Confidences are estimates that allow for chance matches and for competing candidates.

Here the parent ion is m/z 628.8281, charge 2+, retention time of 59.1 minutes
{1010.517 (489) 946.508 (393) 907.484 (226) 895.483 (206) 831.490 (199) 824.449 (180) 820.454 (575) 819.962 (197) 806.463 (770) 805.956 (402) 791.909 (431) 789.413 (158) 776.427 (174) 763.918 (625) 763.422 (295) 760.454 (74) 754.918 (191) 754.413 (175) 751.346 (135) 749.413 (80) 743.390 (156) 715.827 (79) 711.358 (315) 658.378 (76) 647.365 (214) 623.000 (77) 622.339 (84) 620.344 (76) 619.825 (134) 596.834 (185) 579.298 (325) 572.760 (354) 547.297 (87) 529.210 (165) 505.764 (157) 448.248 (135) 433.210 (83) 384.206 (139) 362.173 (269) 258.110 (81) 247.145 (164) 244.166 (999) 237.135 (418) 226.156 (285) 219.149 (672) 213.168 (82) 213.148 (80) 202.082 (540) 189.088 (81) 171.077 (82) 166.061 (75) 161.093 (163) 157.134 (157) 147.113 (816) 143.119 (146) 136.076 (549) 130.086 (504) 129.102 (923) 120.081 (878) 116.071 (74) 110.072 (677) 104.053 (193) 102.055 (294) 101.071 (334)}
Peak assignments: 147.113 y1, 711.358 y5, 824.449 y6, 895.483 y7, 448.248 y7++, 1010.517 y8, 505.764 y8++, 579.298 y9++, 247.145 b2, 362.173 b3, 433.210 b4, 129.102 y1-H2O, 130.086 y1-NH3, 547.297 y4-NH3, 647.365 y5-CH4SO, 760.454 y6-CH4SO, 831.490 y7-CH4SO, 219.149 a2, 596.834 parent-CH4SO++, 619.825 parent-H2O++, 104.053 imm. M, 120.081 imm. F
Top hit: VFDAIM(+15.99)NFRK (0.99)
Modified residues: oxidation on M6
Elemental formula: C57H89N15O15S
Calculated monoisotopic mass: 1255.6383 Da
Precursor mass error: +2.6 ppm
Explained intensity: 39%
Source protein: Elongation factor 2 (Eef2, P58252)
Protein's organism: Mus musculus

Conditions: Organism(s): Mus musculus. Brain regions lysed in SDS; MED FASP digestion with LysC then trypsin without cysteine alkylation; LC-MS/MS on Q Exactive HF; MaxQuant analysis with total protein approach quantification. Sample conditions: strain: C57BL/10J; extract: SDS lysate, MED FASP LysC and trypsin digest. Cleavage enzyme: trypsin. Spectra from Q Exactive HF, fragmentation method HCD.